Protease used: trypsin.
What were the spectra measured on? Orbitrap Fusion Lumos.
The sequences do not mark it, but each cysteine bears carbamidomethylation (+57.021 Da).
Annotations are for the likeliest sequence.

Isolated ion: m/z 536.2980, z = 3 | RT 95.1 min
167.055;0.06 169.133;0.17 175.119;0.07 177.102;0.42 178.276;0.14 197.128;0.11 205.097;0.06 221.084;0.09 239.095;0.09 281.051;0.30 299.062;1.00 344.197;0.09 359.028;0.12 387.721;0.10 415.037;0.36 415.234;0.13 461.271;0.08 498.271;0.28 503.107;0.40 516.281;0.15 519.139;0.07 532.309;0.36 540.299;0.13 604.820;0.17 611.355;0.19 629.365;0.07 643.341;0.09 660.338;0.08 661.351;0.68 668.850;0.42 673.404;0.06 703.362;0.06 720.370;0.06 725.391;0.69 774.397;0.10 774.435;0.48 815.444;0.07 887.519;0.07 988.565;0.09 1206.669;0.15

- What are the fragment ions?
  461.27 [y4+]; 532.31 [y5+]; 661.35 [y6+]; 774.44 [y7+]; 387.72 [y7++]; 887.52 [y8+]; 988.57 [y9+]; 1206.67 [y11+]; 205.10 [b2+]; 720.37 [b7+]; 643.34 [y6-H2O+]; 815.44 [b8-H2O+]; 177.10 [a2+]; 344.20 [internal FPV]; 415.23 [internal PVFA]; 516.28 [internal PVFAT]; 629.37 [internal PVFATI]

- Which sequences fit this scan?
  GFPVFATIIEANSIK, probability 99%

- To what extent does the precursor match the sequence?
  Calculated m/z: 536.2995; error: -2.8 ppm.